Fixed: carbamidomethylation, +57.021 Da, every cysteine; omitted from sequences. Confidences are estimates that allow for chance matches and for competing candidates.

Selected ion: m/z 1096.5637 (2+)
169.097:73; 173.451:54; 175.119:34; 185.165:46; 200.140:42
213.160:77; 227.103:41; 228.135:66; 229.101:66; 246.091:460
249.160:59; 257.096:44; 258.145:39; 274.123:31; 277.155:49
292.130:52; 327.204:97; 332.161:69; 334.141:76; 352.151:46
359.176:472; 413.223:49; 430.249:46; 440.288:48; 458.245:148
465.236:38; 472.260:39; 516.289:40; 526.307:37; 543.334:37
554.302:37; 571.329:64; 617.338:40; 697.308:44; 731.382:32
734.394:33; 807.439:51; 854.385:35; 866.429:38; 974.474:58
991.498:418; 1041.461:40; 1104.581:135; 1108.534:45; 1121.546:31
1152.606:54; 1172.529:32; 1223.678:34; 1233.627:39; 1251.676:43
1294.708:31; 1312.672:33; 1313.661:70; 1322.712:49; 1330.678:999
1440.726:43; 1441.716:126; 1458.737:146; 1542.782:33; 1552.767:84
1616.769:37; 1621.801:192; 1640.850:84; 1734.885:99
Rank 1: MNIVLYQPEIPYNTGNIGR, probability 99%
Calculated monoisotopic mass: 2191.1096 Da
Precursor mass error: +1.5 ppm
Cleavages seen: 13 of 18
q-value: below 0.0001
Protein's organism: Fusobacterium nucleatum
Fragment assignments: 175.119 y1, 185.165 int. IV-CO, 200.140 int. NI-CO, 213.160 int. IV, 227.103 int. PE, 228.135 int. NI, 246.091 b2, 249.160 int. LY-CO, 277.155 int. LY, 292.130 int. YQ, 327.204 int. NIV, 359.176 b3, 430.249 a4, 440.288 int. NIVL, 458.245 b4, 516.289 y5, 543.334 a5, 554.302 b5-NH3, 571.329 b5, 617.338 y6, 731.382 y7, 734.394 b6, 974.474 y9-NH3, 991.498 y9, 1104.581 y10, 1233.627 y11, 1312.672 y12-H2O, 1313.661 y12-NH3, 1330.678 y12, 1440.726 y13-H2O, 1441.716 y13-NH3, 1458.737 y13, 1621.801 y14, 1734.885 y15
Probably co-isolated: STYLVSRPTFVACSVPAYLNQYDM[Oxidation]TSGLK (3+, m/z 1095.54): 352.151 b3, 465.236 b4, 807.439 b7, 1152.606 b10, 1172.529 y10, 1251.676 b11, 1322.712 b12, 1616.769 y14

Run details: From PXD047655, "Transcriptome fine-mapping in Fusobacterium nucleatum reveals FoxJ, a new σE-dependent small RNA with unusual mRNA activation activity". Source organism: Fusobacterium nucleatum subsp. nucleatum ATCC 23726. Experimental condition: strain: ATCC 23726; material: cells; genome: NZ_CP028109.1. The proteins had been digested by trypsin. These are HCD spectra acquired on Orbitrap Fusion.